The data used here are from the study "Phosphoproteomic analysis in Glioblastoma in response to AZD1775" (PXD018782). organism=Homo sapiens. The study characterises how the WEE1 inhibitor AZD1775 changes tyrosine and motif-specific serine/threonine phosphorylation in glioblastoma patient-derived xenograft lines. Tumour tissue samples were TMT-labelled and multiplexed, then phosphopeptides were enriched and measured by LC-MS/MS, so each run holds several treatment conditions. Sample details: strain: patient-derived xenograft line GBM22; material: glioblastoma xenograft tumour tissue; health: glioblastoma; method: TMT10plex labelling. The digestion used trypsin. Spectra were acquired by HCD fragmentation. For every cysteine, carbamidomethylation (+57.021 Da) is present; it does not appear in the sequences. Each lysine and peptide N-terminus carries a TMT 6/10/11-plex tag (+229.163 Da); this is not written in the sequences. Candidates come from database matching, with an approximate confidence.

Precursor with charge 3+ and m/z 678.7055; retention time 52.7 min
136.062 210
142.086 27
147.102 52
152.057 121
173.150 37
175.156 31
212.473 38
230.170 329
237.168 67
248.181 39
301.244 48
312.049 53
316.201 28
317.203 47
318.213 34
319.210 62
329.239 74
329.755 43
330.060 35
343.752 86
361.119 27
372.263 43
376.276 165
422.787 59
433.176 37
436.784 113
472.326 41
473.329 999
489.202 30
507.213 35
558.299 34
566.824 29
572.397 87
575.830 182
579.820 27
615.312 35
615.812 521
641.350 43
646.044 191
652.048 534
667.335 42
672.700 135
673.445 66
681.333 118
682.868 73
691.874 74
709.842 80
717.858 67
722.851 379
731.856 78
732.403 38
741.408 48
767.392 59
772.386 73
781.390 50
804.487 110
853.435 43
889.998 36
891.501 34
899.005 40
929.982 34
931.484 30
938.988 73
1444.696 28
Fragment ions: 473.329 (y2) | 615.812 (b6 2+) | 722.851 (b8-H2O 2+) | 230.170 (cleaved tag) | 646.044 (prec-H3PO4 3+) | 376.276 (y1) | 672.700 (prec-H2O 3+) | 681.333 (b7 2+) | 436.784 (b4 2+) | 804.487 (y5) | 572.397 (y3) | 343.752 (b2 2+) | 731.856 (b8 2+) | 329.239 (b1) | 772.386 (b9-H2O 2+) | 237.168 (y2 2+) | 673.445 (y4) | 781.390 (b9 2+) | 301.244 (a1) | 372.263 (b3 2+) | 853.435 (y10 2+) | 558.299 (b5 2+) | 1444.696 (b8-H2O)
Suggested sequence: VKGEY(ph)DMTVPK [confident]
Modified residues: phosphorylation on Y5; Formula: C80[13C]12H152N16[15N]3O27PS; Theoretical neutral mass: 2033.0877 Da; Share of listed intensity explained: 59%; Bonds covered: 10 of 10; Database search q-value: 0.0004; Organism: Homo sapiens